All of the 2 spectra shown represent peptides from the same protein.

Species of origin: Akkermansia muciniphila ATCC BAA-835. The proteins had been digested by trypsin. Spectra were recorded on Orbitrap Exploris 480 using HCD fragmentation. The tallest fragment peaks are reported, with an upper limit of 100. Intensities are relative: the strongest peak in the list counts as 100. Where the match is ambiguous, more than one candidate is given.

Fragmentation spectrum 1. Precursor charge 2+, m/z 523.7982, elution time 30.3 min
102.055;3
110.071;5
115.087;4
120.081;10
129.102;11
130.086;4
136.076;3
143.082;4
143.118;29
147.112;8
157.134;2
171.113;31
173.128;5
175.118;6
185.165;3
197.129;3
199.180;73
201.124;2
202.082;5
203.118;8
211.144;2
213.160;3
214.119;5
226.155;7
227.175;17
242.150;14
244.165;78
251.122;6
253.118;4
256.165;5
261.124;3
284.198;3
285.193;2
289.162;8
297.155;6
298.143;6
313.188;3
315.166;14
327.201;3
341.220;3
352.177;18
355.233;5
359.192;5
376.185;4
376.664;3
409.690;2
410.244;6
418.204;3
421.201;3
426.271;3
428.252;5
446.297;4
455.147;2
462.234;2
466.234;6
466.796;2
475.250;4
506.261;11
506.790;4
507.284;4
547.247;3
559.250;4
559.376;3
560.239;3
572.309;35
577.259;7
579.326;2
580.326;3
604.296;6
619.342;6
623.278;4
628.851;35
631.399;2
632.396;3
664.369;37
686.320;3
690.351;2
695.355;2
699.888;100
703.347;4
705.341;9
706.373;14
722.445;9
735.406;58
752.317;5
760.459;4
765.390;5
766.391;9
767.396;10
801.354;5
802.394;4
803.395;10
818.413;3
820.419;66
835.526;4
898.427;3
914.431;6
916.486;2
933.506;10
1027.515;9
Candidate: LINSIFDPK (very strong)
Explained peaks: imm(F) (120.081), y1-H2O (129.102), y1-NH3 (130.086), y1 (147.112), a2 (199.180), y2-H2O (226.155), b2 (227.175), y2 (244.165), internal-INS-H2O (297.155), internal-INS (315.166), b3 (341.220), y3 (359.192), internal-IFD (376.185), b4-H2O (410.244), b4 (428.252), internal-NSIF (462.234), y4 (506.261), y5 (619.342), y6 (706.373), y7-NH3 (803.395), y7 (820.419), y8-NH3 (916.486), y8 (933.506)
Probably mixed in: VAAALVLLDREEGGR (3+, m/z 523.63): b2 (171.113), y1 (175.118), b3 (242.150), y3 (289.162), b4 (313.188), y4 (418.204), b5 (426.271), y5 (547.247), y6 (703.347)

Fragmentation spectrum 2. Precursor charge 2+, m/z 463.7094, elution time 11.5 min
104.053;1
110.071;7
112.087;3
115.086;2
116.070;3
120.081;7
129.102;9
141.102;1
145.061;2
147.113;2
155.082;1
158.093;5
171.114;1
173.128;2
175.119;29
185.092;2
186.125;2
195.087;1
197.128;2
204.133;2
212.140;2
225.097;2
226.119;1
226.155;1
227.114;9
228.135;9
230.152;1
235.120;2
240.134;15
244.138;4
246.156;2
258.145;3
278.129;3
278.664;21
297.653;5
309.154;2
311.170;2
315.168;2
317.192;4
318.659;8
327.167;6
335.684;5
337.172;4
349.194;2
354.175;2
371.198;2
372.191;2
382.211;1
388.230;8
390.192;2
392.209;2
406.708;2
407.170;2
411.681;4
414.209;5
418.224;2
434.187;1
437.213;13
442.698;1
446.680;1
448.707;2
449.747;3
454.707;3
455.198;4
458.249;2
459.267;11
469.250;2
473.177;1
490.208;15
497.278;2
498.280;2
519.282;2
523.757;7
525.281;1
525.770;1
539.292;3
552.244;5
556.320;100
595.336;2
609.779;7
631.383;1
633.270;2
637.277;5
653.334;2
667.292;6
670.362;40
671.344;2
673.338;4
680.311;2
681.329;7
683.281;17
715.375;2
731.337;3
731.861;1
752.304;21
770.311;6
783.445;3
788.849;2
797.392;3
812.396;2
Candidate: SRMDFDR (very strong)
Explained peaks: imm(M) (104.053), imm(R-NH3) (112.087), imm(F) (120.081), y1-NH3 (158.093), y1 (175.119), b2-NH3 (227.114), b2 (244.138), y6-NH3++ (411.681), y3 (437.213), parent-H2O++ (454.707), parent-NH3++ (455.198), b4-NH3 (473.177), b4 (490.208), y4 (552.244), b5 (637.277), y5 (683.281), b6 (752.304)
Probably mixed in: GSINPAAAAR (2+, m/z 464.25): b2 (145.061), y2 (246.156), b3 (258.145), y3 (317.192), b4 (372.191), y4 (388.230), y5 (459.267), y6 (556.320), y7 (670.362), y8 (783.445)

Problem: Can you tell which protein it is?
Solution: Type III restriction protein res subunit (Amuc_1522, B2ULF6).

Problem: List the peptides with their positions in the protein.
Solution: LINSIFDPK (691-699), SRMDFDR (879-885).

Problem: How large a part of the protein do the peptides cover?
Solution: The covered part amounts to 16 of 1008 residues (2%).